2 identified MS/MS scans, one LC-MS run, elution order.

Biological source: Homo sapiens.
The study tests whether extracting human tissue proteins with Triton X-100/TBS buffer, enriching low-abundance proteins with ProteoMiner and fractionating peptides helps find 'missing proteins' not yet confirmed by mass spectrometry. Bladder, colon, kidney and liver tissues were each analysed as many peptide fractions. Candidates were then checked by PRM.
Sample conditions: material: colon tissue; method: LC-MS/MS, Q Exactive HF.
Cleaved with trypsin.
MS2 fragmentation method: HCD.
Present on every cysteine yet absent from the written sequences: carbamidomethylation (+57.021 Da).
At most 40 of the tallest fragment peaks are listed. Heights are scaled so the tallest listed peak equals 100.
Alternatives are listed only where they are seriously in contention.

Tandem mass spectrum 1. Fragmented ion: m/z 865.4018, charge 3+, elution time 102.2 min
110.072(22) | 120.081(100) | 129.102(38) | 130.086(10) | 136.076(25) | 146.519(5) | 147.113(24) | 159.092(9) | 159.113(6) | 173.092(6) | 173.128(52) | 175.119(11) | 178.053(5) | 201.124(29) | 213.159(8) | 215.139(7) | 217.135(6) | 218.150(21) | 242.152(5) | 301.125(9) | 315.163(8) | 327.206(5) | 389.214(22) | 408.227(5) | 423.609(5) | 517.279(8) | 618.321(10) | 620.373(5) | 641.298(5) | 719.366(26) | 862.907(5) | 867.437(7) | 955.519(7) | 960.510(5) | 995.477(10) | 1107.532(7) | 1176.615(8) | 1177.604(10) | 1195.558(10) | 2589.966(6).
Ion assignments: 120.081 F immonium, 173.128 a2, 129.102 y1-H2O, 201.124 b2, 719.366 y6, 147.113 y1, 389.214 y3, 618.321 y5, 1195.558 y10, 995.477 y8, 130.086 y1-NH3, 159.092 W immonium, 315.163 b3
Top hit: SLNWSSFVDNTFAEEFTTQNQK as its M+1 isotope
Posterior probability: 0.90

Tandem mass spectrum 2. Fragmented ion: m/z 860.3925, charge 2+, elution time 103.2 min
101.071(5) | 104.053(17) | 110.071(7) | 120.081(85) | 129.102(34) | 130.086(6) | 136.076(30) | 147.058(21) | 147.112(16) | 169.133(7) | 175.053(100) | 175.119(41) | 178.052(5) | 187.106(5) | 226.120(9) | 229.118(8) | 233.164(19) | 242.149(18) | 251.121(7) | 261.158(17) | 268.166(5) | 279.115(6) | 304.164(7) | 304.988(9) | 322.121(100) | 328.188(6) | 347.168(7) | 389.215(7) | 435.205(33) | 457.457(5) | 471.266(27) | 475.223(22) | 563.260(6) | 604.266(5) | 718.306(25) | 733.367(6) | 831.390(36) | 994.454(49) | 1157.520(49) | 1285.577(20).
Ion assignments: 322.121 b2, 175.053 b1, 120.081 F immonium, 994.454 y8, 1157.520 y9, 175.119 y1, 831.390 y7, 435.205 b3, 136.076 Y immonium, 718.306 y6, 475.223 y4, 147.058 a1, 1285.577 y10, 233.164 int. FL-CO, 242.149 int. LQ, 261.158 int. FL, 104.053 M immonium, 389.215 int. FLQ, 347.168 y3, 563.260 b4, 101.071 Q immonium, 604.266 y5
Top hit: [+43.0058]-MFLQYYLNEQGDR
Posterior probability: 0.99